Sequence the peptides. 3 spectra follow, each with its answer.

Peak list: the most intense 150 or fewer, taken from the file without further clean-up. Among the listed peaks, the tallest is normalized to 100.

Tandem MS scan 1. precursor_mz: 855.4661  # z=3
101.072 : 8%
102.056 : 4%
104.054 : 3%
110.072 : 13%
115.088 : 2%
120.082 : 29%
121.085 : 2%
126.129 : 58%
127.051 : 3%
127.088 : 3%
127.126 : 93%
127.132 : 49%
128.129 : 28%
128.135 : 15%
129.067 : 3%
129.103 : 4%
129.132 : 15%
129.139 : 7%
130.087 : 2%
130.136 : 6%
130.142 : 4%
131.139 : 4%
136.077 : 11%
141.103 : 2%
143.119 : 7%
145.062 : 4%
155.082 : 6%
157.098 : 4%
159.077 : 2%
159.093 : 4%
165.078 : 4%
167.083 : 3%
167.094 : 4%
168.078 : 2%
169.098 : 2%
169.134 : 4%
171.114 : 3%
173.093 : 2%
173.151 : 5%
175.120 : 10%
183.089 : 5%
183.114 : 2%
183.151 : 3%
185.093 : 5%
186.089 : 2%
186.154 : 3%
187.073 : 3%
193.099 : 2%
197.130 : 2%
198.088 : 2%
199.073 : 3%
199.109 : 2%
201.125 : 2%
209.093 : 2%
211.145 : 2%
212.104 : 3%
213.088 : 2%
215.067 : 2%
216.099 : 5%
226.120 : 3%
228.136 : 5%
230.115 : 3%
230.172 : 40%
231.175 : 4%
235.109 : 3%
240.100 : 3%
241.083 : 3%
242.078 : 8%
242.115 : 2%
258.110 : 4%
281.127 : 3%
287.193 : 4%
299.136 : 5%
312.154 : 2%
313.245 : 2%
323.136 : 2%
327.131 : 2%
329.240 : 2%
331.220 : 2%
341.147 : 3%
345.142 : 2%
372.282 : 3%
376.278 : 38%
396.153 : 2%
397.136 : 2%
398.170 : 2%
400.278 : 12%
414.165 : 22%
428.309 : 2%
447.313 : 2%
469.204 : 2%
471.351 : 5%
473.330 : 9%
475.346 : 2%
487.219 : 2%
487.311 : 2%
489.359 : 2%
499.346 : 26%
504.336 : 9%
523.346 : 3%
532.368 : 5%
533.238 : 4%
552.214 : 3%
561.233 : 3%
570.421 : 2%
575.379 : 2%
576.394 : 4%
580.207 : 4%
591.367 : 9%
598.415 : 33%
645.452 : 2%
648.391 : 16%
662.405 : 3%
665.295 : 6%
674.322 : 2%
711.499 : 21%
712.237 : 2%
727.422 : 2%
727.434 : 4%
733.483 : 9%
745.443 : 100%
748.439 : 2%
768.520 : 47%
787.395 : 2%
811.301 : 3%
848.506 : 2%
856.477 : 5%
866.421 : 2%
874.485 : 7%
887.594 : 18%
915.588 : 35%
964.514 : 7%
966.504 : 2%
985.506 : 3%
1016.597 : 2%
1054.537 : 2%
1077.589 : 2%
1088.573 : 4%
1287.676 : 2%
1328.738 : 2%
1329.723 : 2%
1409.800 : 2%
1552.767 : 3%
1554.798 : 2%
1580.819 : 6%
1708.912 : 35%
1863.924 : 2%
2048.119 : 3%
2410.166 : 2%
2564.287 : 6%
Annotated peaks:
  745.443 y_5
  127.126 tag reporter
  126.129 tag reporter
  127.132 tag reporter
  768.520 b_6
  230.172 cleaved tag
  376.278 y_1
  915.588 b_7
  598.415 b_4
  120.082 immonium F
  128.129 tag reporter
  499.346 b_3
  414.165 internal-PSND
  711.499 b_5
  887.594 a_7
  648.391 y_4
  128.135 tag reporter
  129.132 tag reporter
  400.278 b_2
  504.336 y_2
  591.367 y_3
  101.072 immonium Q
  874.485 y_6
  129.139 tag reporter
  143.119 internal-LG-CO
  155.082 internal-PG
  130.136 tag reporter
  185.093 internal-PS
  216.099 internal-SQ
  471.351 a_3
  299.136 internal-PSN
  131.139 tag reporter
  231.175 cleaved tag M+1
  287.193 b_1
  102.056 immonium E
  145.062 internal-GS
  157.098 internal-PS-CO
  130.142 tag reporter
  258.110 internal-QE
  727.434 y_5-H2O
  127.088 internal-PG-CO
  127.051 internal-GS-H2O
  240.100 internal-QE-H2O
  372.282 a_2
  235.109 internal-FS
  167.083 internal-PS-H2O
  561.233 internal-PSNDF
  171.114 internal-LG
  230.115 internal-QE-CO
  281.127 internal-PSN-H2O
  242.115 internal-PGS
  487.311 y_2-NH3
  327.131 internal-SQE-H2O
  570.421 a_4
  1328.738 b_11
  121.085 immonium F M+1
  345.142 internal-SQE
  198.088 internal-SQ-H2O
Possible identities:
1. (tmt)-GLVVLGFPSNDFSQEPGSQK(tmt) (very strong, 99%)

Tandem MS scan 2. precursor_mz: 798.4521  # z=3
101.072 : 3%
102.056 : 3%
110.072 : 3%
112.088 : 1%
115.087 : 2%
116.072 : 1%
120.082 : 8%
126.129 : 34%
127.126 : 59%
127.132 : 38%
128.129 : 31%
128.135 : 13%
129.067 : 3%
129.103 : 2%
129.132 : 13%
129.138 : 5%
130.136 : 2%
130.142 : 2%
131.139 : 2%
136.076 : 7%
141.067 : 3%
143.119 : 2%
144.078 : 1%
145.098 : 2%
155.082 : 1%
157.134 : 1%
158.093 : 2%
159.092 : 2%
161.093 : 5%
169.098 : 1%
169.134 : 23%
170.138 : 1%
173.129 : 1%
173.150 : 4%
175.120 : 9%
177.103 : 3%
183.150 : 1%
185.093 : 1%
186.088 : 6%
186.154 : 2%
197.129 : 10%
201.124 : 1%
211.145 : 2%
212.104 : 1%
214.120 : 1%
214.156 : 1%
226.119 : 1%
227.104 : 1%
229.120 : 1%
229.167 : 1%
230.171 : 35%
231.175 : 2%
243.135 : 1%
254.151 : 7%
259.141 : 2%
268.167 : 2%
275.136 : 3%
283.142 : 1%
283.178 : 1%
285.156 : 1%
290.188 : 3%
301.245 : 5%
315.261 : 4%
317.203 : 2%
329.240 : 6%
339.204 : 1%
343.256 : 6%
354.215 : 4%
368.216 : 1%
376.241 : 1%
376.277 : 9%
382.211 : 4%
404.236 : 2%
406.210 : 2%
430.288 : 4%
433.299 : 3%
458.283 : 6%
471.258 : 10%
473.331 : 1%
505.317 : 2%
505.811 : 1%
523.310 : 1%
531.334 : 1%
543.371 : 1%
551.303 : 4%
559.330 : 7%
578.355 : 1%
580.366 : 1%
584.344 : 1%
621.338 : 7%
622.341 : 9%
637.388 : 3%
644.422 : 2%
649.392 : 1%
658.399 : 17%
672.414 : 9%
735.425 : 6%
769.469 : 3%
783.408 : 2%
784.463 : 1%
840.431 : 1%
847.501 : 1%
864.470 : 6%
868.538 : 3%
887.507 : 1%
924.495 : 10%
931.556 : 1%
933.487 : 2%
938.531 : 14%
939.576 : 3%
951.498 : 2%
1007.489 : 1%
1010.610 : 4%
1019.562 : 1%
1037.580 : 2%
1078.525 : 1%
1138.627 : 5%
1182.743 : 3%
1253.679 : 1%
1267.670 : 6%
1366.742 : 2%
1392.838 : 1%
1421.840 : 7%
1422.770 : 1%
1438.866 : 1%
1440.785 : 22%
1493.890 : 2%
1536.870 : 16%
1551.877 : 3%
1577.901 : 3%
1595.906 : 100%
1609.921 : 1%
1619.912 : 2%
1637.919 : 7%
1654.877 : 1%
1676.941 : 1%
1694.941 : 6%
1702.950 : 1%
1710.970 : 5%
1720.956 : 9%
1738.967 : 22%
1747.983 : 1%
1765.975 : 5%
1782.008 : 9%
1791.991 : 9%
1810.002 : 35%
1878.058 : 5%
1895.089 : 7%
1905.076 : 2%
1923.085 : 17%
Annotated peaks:
  127.126 tag reporter
  127.132 tag reporter
  230.171 cleaved tag
  1810.002 b_13
  126.129 tag reporter
  128.129 tag reporter
  1738.967 b_12
  1923.085 b_14
  1536.870 b_10
  129.132 tag reporter
  128.135 tag reporter
  471.258 y_6
  1782.008 a_13
  1791.991 b_13-H2O
  1720.956 b_12-H2O
  622.341 b_4
  120.082 immonium F
  1421.840 b_9
  1637.919 b_11
  1895.089 a_14
  254.151 internal-PVG
  735.425 b_5
  864.470 b_6
  186.088 internal-GGA
  129.138 tag reporter
  1710.970 a_12
  161.093 y_2
  551.303 b_3
  382.211 internal-PVGGA
  102.056 immonium E
  275.136 y_4
  404.236 b_2
  130.136 tag reporter
  317.203 b_1
  951.498 b_7
  933.487 b_7-H2O
  131.139 tag reporter
  130.142 tag reporter
  1619.912 b_11-H2O
  231.175 cleaved tag M+1
  1905.076 b_14-H2O
  584.344 y_7
  1609.921 a_11
  285.156 internal-VGGA
  376.241 a_2
  523.310 a_3
  214.120 internal-VGG
Possible identities:
1. (tmt)-SSFALESIK(tmt)DTTALPVGGAA (very strong, 99%)

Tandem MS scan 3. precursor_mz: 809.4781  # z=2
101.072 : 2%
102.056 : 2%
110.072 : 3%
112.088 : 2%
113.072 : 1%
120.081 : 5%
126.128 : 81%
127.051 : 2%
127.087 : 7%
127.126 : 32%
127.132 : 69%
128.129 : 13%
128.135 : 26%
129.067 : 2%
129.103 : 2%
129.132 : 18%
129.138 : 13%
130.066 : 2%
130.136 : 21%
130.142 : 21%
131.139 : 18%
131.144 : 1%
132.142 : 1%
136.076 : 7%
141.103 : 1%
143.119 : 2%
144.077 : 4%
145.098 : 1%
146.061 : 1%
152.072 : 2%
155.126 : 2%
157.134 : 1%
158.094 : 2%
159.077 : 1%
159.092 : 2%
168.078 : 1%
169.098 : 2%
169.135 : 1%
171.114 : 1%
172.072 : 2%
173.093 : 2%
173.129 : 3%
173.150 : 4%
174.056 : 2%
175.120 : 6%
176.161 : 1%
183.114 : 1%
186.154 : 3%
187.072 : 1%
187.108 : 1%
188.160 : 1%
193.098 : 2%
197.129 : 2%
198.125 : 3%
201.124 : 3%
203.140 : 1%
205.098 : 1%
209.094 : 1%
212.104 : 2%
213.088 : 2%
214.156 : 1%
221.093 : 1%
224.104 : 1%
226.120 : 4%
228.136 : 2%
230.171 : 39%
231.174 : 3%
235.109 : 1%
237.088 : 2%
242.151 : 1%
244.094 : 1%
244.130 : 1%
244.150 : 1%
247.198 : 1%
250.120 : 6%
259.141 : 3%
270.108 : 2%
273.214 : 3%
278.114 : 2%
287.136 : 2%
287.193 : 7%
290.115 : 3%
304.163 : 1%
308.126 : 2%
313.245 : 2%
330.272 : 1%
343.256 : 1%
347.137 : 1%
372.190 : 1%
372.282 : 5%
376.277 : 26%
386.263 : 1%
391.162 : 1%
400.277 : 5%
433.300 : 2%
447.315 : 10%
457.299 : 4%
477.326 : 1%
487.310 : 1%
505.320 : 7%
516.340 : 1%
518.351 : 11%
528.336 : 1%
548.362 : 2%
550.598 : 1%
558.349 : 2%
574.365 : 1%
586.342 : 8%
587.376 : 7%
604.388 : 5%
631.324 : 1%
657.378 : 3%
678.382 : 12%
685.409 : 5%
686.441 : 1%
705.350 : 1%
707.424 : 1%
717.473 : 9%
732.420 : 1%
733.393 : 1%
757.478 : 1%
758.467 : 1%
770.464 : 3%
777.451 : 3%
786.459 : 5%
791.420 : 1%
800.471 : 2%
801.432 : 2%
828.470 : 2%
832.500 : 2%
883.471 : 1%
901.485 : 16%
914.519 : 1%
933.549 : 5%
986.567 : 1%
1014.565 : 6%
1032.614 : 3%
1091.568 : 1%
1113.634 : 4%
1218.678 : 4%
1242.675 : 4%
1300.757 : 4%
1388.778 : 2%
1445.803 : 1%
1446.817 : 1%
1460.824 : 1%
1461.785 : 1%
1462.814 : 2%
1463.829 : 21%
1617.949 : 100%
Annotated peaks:
  1617.949 p
  126.128 tag reporter
  127.132 tag reporter
  230.171 cleaved tag
  127.126 tag reporter
  376.277 y_1
  128.135 tag reporter
  130.142 tag reporter
  130.136 tag reporter
  131.139 tag reporter
  129.132 tag reporter
  901.485 b_7
  129.138 tag reporter
  128.129 tag reporter
  717.473 y_4
  586.342 b_4
  505.320 y_2
  287.193 b_1
  1014.565 b_8
  372.282 a_2
  604.388 y_3
  933.549 y_6
  400.277 b_2
  786.459 b_6
  685.409 b_5
  1242.675 b_10
  1113.634 b_9
  457.299 b_3
  1218.678 y_9
  231.174 cleaved tag M+1
  1032.614 y_7
  657.378 y_10-H2O^2+
  102.056 immonium E
  558.349 a_4
  832.500 y_5
  800.471 p-H2O^2+
  758.467 a_6
  131.144 tag reporter
  883.471 b_7-H2O
  487.310 y_2-H2O
  132.142 tag reporter M+1
Possible identities:
1. (tmt)-GIGEVTDIVEK(tmt) (very strong, 99%)

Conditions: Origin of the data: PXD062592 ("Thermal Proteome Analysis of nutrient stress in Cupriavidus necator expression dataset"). Sampled organism(s): Cupriavidus necator H16. Protein cleavage by trypsin. Analysis was carried out on Q Exactive. Fragments with a clear isotope pattern were recalculated as singly charged ions.